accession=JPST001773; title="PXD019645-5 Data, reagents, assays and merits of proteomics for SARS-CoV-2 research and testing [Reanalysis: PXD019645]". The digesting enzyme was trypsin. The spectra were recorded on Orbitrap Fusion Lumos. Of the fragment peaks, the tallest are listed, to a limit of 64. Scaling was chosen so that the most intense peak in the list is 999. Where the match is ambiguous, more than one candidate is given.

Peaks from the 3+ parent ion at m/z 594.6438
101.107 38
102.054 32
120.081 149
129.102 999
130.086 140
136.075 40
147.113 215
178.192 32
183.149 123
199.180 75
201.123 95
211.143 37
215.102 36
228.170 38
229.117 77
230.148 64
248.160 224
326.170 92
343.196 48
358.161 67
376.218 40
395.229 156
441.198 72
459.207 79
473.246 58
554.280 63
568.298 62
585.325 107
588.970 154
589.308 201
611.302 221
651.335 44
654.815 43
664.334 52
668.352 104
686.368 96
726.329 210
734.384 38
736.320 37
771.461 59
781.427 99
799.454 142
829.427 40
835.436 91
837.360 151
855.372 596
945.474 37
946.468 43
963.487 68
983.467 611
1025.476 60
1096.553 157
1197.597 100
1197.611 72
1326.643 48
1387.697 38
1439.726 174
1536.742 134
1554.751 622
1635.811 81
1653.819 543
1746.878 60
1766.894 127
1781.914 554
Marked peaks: 147.113 y1 +K, 248.160 y2 +T, 395.229 y3 +F, 611.302 y5 +SE, 726.329 y6 +D, 855.372 y7 +E, 983.467 y8 +K, 1096.553 y9 +L, 1197.597 y10 +T, 1326.643 y11 +E, 1439.726 y12 +L, 1554.751 y13 +D, 1653.819 y14 +V, 228.170 b2 +KV, 343.196 b3 +D, 585.325 b5 +LE, 686.368 b6 +T, 799.454 b7 +L, 1387.697 b12, 1635.811 b14 +FT, 129.102 y1-H2O, 130.086 y1-NH3, 230.148 y2-H2O, 837.360 y7-H2O, 654.815 y11-H2O^2, 1536.742 y13-H2O, 211.143 b2-NH3, 326.170 b3-NH3, 568.298 b5-NH3, 101.107 a1, 771.461 a7, 588.970 parent-NH3^3, 1781.914 parent, 201.123 internal-DL-CO, 215.102 internal-VD, 229.117 internal-DL, 358.161 internal-DLE, 459.207 internal-DLET, 102.054 imm(E), 120.081 imm(F), 589.308 parent-NH3^3 isotope
Candidates, best first: {"KVDLETLKEDSEFTK": 0.99}
Modified residues: none
Theoretical neutral mass: 1780.9095 Da
Precursor error: +0.1 ppm
Neutral mass: 1780.910 Da
Order not shown by the fragments: S11-E12